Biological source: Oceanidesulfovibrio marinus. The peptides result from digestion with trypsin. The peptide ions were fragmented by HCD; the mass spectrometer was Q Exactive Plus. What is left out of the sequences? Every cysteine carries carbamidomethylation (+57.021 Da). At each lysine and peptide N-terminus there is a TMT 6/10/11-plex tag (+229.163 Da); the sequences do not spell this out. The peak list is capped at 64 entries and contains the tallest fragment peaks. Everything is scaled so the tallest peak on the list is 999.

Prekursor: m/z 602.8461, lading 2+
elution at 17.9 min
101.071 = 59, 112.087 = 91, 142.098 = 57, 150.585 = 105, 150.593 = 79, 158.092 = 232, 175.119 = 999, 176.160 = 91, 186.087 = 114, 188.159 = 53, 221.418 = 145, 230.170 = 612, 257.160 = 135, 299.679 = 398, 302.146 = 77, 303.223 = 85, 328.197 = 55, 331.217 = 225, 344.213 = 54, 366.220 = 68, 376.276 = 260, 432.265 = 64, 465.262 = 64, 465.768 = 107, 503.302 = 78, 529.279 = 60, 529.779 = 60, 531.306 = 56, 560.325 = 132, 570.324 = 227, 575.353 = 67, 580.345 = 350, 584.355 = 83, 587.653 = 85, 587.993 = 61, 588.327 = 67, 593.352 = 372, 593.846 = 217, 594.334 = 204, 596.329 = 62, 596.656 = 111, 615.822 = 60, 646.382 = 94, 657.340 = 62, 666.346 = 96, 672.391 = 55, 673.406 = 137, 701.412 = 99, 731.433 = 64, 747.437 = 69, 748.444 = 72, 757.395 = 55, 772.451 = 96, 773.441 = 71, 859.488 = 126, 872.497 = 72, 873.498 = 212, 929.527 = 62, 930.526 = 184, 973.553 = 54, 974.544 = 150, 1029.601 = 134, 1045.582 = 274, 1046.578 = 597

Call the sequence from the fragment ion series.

Precursor m/z = 602.8461, charge = 2+, neutral mass = 1203.678 Da.

For the y series, read from the C-terminus and start from water plus a proton (19.018):
y1 175.119: +156.101 = R
y(n) 432.265: +257.146 = possibly R + T
y(n) 646.382: +214.117 = possibly L/I + T
y(n) 747.437: +101.055 = T
From the final y ion to the whole peptide (MH+): 457.25 = possibly M + P, or N + N, after taking off the terminal +229.16

Beginning at a proton (1.007), read the b ions from the N-terminus:
b1 344.213: +343.206 = N with the terminal +229.16
b(n) 672.391: +328.178 = a gap that this step does not resolve
b(n) 773.441: +101.050 = T
b(n) 973.553: +200.112 = possibly L/I + S, or T + V
Spacing between the final b ion and MH+ minus water: 213.12 = possibly G + R, or N + V

Across the two ladders, b 344.213 to the complement of y 747.437: 114.04 = N
Across the two ladders, b 672.391 to the complement of y 646.382: 113.08 = L/I
Across the two ladders, b 973.553 to the complement of y 175.119: 57.02 = G

That gives NNTLT<200.112>GR; these steps do not settle the rest. L = Leu or Ile.

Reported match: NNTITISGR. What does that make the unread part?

200.112 = IS (calculated 200.116)
Total: 1203.677 Da calculated, 1203.678 Da from the precursor.

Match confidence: 0.99
Labelled peaks: 175.12 (y1) | 432.27 (y4) | 646.38 (y6) | 747.44 (y7) | 344.21 (b1) | 672.39 (b4) | 773.44 (b5) | 973.55 (b7) | 158.09 (y1-NH3) | 302.15 (y3-NH3) | 531.31 (a3) | 593.85 (p-H2O++) | 594.33 (p-NH3++) | 112.09 (immonium R-NH3) | 230.17 (intact tag)